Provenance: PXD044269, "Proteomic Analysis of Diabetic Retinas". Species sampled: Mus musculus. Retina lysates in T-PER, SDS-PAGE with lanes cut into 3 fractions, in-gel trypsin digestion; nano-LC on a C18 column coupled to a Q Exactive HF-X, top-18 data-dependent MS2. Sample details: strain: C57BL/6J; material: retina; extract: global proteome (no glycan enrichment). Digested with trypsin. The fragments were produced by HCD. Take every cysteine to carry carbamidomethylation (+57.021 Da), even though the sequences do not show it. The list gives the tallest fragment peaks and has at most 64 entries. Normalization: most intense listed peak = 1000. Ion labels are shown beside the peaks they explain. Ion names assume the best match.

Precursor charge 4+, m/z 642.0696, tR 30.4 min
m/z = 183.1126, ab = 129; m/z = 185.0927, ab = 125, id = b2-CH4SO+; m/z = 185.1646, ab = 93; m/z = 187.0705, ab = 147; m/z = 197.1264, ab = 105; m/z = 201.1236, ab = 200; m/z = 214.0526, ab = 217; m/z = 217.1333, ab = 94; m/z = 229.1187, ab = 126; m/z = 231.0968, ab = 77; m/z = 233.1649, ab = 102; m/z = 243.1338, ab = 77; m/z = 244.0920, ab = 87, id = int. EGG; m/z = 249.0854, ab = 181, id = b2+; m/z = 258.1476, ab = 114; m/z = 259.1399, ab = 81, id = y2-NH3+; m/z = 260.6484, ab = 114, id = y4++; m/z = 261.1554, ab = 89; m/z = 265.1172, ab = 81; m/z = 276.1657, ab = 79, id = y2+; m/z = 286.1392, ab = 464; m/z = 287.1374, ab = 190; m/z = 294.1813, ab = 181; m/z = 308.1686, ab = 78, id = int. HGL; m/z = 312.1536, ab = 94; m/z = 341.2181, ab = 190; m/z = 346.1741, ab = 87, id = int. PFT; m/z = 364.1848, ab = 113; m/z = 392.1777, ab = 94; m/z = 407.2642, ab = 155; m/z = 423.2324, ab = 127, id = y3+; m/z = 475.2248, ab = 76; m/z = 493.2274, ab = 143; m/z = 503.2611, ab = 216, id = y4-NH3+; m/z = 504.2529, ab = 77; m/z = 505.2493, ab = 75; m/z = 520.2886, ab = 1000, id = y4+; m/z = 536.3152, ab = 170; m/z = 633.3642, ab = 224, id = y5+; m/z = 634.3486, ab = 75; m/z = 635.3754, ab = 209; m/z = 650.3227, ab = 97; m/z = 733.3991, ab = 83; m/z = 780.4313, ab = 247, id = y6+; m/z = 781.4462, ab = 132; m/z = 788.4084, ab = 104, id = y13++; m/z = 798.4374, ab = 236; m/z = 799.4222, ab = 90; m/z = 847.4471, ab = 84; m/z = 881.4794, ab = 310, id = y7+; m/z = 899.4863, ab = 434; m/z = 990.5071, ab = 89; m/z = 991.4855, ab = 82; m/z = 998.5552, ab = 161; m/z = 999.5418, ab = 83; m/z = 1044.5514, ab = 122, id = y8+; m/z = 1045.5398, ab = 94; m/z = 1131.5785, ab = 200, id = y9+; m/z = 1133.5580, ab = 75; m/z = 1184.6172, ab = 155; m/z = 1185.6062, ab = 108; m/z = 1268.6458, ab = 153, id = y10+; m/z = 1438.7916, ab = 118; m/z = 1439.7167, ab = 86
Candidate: TM(+15.99)SAQIEGGVHGLHSYTFLPFTR (0.99)
Formula: C115H173N31O34S
Calculated monoisotopic mass: 2564.2482 Da
Share of listed intensity explained: 36%
Bond coverage: 11 of 22
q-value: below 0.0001
Protein's organism: Mus musculus
Order not fixed by the main ion series: T1-M2, S3-V10, H11-L13, T22-R23
Likely interfering peptide: VGEVTYVELFK, 2+, precursor 642.35. Ions: 286.1392 (b3+), 294.1813 (y2+), 407.2642 (y3+), 635.3754 (y5+), 798.4374 (y6+), 899.4863 (y7+), 990.5071 (b9+), 998.5552 (y8+), 1184.6172 (y10+)